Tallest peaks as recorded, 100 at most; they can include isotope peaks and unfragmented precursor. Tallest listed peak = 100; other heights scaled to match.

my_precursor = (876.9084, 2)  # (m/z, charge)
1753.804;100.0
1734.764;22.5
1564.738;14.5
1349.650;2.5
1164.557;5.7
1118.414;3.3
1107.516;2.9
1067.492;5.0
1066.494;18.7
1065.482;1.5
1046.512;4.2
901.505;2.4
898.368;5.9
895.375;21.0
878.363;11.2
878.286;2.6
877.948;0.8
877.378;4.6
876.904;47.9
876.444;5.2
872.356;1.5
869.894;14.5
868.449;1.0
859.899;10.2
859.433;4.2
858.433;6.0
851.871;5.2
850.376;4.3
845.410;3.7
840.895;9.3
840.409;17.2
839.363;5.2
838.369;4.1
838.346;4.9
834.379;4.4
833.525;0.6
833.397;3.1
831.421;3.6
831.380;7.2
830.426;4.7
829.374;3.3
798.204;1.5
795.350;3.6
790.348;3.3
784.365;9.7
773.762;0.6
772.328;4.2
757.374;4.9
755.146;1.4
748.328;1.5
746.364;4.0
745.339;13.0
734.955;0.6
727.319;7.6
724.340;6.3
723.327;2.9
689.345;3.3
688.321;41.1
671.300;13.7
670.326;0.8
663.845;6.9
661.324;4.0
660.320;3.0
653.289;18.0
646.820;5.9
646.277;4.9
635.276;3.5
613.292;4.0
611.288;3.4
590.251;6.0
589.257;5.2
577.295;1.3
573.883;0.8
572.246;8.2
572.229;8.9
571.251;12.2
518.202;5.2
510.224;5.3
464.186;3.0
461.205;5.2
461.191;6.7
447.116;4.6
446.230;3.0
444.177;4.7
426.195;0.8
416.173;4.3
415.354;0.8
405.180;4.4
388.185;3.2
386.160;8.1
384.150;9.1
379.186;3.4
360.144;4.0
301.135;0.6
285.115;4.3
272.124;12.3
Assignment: TSTNGQVGIGDNVSM(ox)EK
P(correct): 0.99
Lower-ranked matches: none
PTMs: oxidation on M15
Chemical formula: C69H117N21O30S
Theoretical neutral mass: 1751.7996 Da
Mass error: +1.5 ppm
Explained intensity: 39%
Backbone bonds with an ion: 10 of 16
Protein's organism: Akkermansia muciniphila
Precursor neutral mass: 1751.802 Da
Cleavage: one end was not made by the enzyme
Ions assigned: [(272.124, "b3-H2O"), (386.160, "b4-H2O"), (405.180, "y3-H2O"), (444.177, "b5-NH3"), (461.205, "b5"), (510.224, "y4"), (571.251, "b6-H2O"), (572.229, "b6-NH3"), (589.257, "b6"), (646.820, "y12^2"), (670.326, "b7-H2O"), (671.300, "b7-NH3"), (688.321, "b7"), (723.327, "y6"), (745.339, "b8"), (831.380, "y8-CH4SO"), (838.369, "y7"), (840.409, "b9-H2O"), (858.433, "b9"), (859.433, "b9 M+1"), (876.904, "precursor^2"), (895.375, "y8"), (1065.482, "y10"), (1164.557, "y11"), (1349.650, "y13"), (1564.738, "y15")]

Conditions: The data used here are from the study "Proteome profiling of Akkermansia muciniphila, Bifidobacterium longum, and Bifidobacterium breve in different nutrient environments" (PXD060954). Organism of origin: Akkermansia muciniphila ATCC BAA-835. Sample conditions: strain: ATCC BAA-835; treatment: monoculture; medium: BHI base medium; material: cell pellet; time: 24 h. Digested with trypsin. Instrument used: timsTOF Pro.